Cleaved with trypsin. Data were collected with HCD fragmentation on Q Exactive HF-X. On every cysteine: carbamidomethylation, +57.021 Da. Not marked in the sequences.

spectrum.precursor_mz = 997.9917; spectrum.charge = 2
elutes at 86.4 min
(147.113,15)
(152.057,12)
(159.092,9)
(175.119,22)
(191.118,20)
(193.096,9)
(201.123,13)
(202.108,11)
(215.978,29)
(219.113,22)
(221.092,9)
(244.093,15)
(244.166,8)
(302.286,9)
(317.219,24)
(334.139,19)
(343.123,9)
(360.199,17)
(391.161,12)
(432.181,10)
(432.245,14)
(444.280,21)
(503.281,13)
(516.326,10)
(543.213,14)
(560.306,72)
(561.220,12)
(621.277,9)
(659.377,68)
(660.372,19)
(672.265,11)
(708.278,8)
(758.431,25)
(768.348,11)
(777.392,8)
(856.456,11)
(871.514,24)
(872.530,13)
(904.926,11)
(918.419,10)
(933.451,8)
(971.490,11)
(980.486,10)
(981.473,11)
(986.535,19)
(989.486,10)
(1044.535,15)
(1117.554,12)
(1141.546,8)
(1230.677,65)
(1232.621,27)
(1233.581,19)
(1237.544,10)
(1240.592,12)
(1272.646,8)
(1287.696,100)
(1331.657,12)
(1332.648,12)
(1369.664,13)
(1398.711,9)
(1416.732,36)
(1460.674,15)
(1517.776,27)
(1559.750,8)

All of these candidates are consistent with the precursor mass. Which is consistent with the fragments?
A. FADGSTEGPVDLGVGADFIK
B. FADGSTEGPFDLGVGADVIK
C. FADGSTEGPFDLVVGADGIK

Best fit: C

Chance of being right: 99%
Matched peaks: y1 (147.113), y3 (317.219), y4 (432.245), y5 (503.281), y6 (560.306), y7 (659.377), y8 (758.431), y9 (871.514), y10 (986.535), y12 (1230.677), y13 (1287.696), y14 (1416.732), y15 (1517.776), b2 (219.113), b3 (334.139), b4 (391.161), b7 (708.278), b12 (1237.544), y14-H2O (1398.711), b6-H2O (561.220), a2 (191.118), p-NH3^2 (989.486), internal ADG (244.093)